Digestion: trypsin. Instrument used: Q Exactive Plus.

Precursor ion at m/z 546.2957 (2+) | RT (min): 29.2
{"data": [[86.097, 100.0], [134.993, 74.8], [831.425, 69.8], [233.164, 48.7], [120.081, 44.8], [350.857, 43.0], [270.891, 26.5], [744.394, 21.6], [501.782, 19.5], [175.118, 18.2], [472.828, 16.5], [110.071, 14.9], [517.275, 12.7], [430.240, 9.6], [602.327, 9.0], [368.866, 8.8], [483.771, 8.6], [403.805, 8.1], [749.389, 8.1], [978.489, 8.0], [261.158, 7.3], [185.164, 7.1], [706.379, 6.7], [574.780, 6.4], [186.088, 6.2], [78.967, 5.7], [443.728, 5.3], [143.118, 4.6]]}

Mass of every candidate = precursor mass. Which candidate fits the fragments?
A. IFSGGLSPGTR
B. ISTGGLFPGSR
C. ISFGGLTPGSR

A fits best. Looking at matched b and y ions, we get 7 for A, 2 for B and 4 for C.

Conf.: near certain
Labelled peaks: y1 (175.118), y4 (430.240), y5 (517.275), y8 (744.394), y9 (831.425), y10 (978.489), b2 (261.158), a2 (233.164), immonium L/I (86.097), immonium F (120.081)